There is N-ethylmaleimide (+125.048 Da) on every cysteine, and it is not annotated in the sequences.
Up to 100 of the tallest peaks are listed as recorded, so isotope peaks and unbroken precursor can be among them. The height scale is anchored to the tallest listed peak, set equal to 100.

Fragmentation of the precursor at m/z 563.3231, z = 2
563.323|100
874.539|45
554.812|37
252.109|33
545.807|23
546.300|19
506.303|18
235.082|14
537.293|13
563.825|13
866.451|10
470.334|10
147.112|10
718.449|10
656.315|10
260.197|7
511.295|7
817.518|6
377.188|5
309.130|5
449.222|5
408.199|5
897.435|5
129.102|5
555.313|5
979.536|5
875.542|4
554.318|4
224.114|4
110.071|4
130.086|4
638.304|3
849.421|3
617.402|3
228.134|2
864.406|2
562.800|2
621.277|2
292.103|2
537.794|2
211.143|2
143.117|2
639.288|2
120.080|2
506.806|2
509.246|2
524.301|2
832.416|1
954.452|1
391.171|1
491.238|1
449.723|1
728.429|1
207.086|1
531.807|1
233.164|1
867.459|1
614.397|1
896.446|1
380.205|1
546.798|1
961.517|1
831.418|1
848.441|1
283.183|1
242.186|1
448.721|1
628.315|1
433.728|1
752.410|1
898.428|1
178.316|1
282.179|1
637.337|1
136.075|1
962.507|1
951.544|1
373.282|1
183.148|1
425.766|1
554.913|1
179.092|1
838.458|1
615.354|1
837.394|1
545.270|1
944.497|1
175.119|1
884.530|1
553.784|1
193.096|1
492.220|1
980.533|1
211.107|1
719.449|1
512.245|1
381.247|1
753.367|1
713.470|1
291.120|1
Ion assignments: 147.112 -> y1 +K, 260.197 -> y2 +L, 373.282 -> y3 +L, 470.334 -> y4 +P, 617.402 -> y5 +F, 718.449 -> y6 +T, 817.518 -> y7 +V, 874.539 -> y8 +G, 506.303 -> y9²⁺ +H, 252.109 -> b2 +NH, 309.130 -> b3 +G, 408.199 -> b4 +V, 509.246 -> b5 +T, 656.315 -> b6 +F, 753.367 -> b7 +P, 377.188 -> b7²⁺, 866.451 -> b8 +L, 433.728 -> b8²⁺, 979.536 -> b9 +L, 129.102 -> y1-H2O, 130.086 -> y1-NH3, 242.186 -> y2-H2O, 235.082 -> b2-NH3, 291.120 -> b3-H2O, 292.103 -> b3-NH3, 391.171 -> b4-NH3, 491.238 -> b5-H2O, 492.220 -> b5-NH3, 638.304 -> b6-H2O, 639.288 -> b6-NH3, 848.441 -> b8-H2O, 849.421 -> b8-NH3, 961.517 -> b9-H2O, 962.507 -> b9-NH3, 224.114 -> a2, 380.205 -> a4, 628.315 -> a6, 838.458 -> a8, 951.544 -> a9, 554.318 -> parent-H2O²⁺, 554.812 -> parent-NH3²⁺, 563.323 -> parent²⁺, 183.148 -> int(PL-CO), 211.143 -> int(PL), 110.071 -> imm. H, 120.080 -> imm. F, 506.806 -> y9²⁺ M+1, 555.313 -> parent-NH3²⁺ M+1, 563.825 -> parent²⁺ M+1, 719.449 -> y6 M+1, 867.459 -> b8 M+1, 875.542 -> y8 M+1, 980.533 -> b9 M+1
First choice: NHGVTFPLLK
Confidence: secure
Chemical formula: C53H84N14O13 | Theoretical neutral mass: 1124.6342 Da | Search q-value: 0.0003 | Neutral mass: 1124.632 Da

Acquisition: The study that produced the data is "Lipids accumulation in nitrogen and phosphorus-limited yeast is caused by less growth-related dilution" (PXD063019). The study covers Yarrowia lipolytica and Rhodotorula toruloides. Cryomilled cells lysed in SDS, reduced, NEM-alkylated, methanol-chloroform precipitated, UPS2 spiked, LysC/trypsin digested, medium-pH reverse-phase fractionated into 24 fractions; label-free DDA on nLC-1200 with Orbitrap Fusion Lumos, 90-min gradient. Experimental condition: strain: IFO0880; material: cells; method: label-free data-dependent acquisition, Orbitrap Fusion Lumos. Cleaved with trypsin. Dissociation method: HCD.